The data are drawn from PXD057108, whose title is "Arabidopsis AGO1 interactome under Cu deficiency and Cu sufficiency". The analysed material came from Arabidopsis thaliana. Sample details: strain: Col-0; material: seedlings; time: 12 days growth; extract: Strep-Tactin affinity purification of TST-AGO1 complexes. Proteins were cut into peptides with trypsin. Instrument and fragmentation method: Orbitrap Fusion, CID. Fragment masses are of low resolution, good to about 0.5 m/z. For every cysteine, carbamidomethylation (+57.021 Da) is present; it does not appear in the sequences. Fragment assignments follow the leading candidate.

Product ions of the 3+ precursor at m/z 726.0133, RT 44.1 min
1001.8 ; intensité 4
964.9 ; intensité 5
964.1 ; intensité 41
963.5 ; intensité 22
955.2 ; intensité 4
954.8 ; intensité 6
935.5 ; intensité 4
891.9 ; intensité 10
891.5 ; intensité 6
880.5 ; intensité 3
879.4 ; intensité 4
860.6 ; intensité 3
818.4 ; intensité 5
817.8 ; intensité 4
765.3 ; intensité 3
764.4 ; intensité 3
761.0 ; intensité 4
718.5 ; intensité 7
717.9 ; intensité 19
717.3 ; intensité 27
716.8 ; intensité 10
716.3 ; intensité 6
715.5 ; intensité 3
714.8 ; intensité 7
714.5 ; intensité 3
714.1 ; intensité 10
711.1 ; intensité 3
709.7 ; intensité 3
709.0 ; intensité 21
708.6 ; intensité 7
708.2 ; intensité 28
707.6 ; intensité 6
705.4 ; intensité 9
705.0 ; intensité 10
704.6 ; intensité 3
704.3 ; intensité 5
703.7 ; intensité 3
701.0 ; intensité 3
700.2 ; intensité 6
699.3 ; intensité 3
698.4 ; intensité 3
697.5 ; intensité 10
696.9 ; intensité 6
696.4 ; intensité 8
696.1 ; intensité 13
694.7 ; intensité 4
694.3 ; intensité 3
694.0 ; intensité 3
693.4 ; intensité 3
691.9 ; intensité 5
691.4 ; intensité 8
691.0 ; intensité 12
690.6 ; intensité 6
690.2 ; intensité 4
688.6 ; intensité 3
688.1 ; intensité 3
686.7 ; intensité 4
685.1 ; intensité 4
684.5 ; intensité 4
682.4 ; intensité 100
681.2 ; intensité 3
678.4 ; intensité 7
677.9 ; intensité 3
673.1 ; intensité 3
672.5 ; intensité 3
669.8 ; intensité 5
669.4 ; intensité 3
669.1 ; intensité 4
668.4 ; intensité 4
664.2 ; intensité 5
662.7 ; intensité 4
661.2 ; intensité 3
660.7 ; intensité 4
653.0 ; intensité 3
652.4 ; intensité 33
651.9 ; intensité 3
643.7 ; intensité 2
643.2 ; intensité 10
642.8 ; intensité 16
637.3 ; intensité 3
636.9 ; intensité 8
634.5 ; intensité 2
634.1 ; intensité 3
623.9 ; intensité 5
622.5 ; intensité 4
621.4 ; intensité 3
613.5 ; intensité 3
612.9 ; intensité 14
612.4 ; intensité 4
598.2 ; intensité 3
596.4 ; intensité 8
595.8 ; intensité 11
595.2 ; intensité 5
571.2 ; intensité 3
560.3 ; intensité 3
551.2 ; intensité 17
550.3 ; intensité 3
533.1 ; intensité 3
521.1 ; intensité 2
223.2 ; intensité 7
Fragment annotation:
y_10^2 595.8
y_12^2 717.3
y_15^2 891.9
y_17^2 963.5
y_17^3 642.8
b_13-H2O^2 or y_18^3 697.5
Best hit: SYGSM(ox)DSLEPSKLFAEKDR, probability 0.90
Chemical formula: C93H146N24O34S
Monoisotopic mass: 2175.0154 Da
Precursor error: +1.2 ppm
Matched intensity: 12%
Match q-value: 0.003
Measured neutral mass: 2175.018 Da